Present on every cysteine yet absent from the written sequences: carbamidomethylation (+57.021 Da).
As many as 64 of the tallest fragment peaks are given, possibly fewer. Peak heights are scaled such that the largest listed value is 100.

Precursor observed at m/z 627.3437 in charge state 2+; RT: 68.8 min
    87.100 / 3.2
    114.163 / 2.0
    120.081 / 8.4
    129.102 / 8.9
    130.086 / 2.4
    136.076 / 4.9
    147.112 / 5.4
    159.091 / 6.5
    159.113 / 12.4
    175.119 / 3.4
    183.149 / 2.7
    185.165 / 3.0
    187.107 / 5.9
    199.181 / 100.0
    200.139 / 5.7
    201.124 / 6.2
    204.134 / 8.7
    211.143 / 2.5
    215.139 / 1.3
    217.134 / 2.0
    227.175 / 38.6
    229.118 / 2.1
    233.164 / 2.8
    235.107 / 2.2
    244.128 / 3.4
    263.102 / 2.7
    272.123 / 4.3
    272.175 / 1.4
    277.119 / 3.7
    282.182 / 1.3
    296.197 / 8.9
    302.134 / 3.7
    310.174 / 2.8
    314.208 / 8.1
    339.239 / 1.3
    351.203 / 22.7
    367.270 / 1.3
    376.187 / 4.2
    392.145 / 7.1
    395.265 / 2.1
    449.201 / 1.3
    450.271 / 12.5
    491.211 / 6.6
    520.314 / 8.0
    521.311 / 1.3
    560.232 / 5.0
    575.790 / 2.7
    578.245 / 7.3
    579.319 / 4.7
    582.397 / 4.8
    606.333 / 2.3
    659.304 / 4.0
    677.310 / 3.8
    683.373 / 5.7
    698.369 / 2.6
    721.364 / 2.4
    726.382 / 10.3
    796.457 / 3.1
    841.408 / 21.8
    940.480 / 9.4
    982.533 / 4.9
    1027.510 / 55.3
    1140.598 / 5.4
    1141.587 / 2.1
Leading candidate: LLSVDFEVFGK - 0.99
Modified residues: none | Molecular formula: C60H92N12O17 | Precursor mass error: +2.0 ppm | Intensity explained: 75% | Backbone bonds with an ion: 10 of 10 | Protein: acylphosphatase (PSYICH_LOCUS10385, A0A9P0D1R3) | Protein positions: 31-41 | Taxon: Psylliodes chrysocephalus | Neutral mass: 1252.673 Da | Order not fixed by the main ion series: none
Labelled peaks:
ion	m/z
imm(F)	120.081
y1-H2O	129.102
y1-NH3	130.086
y1	147.112
y2-NH3	187.107
a2	199.181
LS internal	201.124
y2	204.134
b2	227.175
EV internal	229.118
DF-CO internal	235.107
DF internal	263.102
FE internal	277.119
b3-H2O	296.197
SVD internal	302.134
b3	314.208
y3	351.203
FEV internal	376.187
DFE internal	392.145
b4-H2O	395.265
SVDF internal	449.201
y4	450.271
VDFE internal	491.211
y5	579.319
y6	726.382
y7	841.408
y8	940.480
y9	1027.510
y10	1140.598

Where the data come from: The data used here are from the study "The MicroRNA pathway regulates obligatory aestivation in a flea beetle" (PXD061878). The sample derives from Psylliodes chrysocephalus. Peptides were generated by digestion with trypsin. Precursors were fragmented using HCD; instrument: Q Exactive.